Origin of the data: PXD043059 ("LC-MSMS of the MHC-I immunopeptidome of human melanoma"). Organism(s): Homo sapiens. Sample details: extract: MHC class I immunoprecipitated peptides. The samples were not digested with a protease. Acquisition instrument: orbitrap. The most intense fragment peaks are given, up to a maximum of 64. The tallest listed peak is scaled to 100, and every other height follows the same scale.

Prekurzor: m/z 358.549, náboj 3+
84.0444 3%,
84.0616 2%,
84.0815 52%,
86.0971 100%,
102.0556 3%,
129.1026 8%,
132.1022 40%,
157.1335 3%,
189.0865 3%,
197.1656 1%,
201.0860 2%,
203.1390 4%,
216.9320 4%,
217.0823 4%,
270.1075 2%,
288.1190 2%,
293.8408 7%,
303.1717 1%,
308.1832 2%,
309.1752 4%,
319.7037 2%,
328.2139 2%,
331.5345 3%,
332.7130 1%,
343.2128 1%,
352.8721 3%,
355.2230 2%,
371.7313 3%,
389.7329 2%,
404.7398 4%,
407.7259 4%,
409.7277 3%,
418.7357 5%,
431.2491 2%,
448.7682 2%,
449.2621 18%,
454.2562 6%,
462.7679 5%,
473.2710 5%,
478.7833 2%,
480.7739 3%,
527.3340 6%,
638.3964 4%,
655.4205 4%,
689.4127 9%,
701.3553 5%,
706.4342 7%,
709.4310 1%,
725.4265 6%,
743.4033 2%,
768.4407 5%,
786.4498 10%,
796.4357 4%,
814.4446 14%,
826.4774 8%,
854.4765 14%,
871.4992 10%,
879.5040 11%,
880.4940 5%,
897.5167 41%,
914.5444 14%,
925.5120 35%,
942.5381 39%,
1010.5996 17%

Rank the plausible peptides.
KLREKSEAI
Assignment confidence: high, 99%

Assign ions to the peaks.
84.0444 imm E-H2O, 84.0815 imm K-NH3, 86.0971 imm L/I, 102.0556 imm E, 132.1022 y1, 189.0865 internal SE-CO, 201.0860 internal EA, 203.1390 y2, 217.0823 internal SE, 270.1075 internal SEA-H2O, 288.1190 internal SEA, 319.7037 b5-NH3^2, 328.2139 b5^2, 352.8721 parent-NH3^3, 371.7313 b6^2, 407.7259 y7-H2O^2, 462.7679 b8-H2O^2, 473.2710 y8^2, 527.3340 b4, 638.3964 b5-NH3, 655.4205 b5, 725.4265 b6-NH3, 814.4446 y7-H2O, 854.4765 b7-NH3, 871.4992 b7, 914.5444 a8, 925.5120 b8-NH3, 942.5381 b8

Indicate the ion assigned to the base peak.
The ion imm L/I accounts for m/z 86.0971: the immonium ion of leucine or isoleucine.

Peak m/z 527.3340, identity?
m/z 527.3340: b4, the first 4 residues (KLRE), charge 1+.